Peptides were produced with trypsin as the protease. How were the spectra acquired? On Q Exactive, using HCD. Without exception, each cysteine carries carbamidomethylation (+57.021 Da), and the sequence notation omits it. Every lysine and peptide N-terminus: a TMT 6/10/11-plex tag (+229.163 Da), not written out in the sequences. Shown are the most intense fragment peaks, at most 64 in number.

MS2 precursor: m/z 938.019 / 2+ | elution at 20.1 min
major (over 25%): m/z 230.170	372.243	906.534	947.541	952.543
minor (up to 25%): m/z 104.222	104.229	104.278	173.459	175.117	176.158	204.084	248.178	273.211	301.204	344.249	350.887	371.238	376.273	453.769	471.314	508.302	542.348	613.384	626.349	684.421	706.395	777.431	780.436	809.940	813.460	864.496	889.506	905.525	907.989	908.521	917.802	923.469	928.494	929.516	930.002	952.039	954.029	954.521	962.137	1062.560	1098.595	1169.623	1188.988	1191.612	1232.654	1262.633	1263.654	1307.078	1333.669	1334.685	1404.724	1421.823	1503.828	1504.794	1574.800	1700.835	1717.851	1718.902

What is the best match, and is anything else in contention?
AAVAAAEN(deam)GLAPTHPVR, probability 99%

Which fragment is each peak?
175.117 [y1] | 371.238 [y3] | 508.302 [y4] | 706.395 [y6] | 777.431 [y7] | 947.541 [y9] | 1062.560 [y10] | 1191.612 [y11] | 1262.633 [y12] | 1333.669 [y13] | 1404.724 [y14] | 1574.800 [y16] | 301.204 [b1] | 372.243 [b2] | 471.314 [b3] | 542.348 [b4] | 613.384 [b5] | 684.421 [b6] | 813.460 [b7] | 928.494 [b8] | 1098.595 [b10] | 1169.623 [b11] | 1504.794 [b14] | 273.211 [a1] | 344.249 [a2] | 929.516 [precursor-NH3++] | 230.170 [tag ion]

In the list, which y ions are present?
y1, y3, y4, y6, y7, y9, y10, y11, y12, y13, y14 and y16.

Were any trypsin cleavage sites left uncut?
There are none.

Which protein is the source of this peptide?
14-3-3-like protein GF14 epsilon (GRF10, P48347), residues 155 to 171; the same sequence is also encoded elsewhere (other genes: 2).

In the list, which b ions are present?
b1, b2, b3, b4, b5, b6, b7, b8, b10, b11 and b14.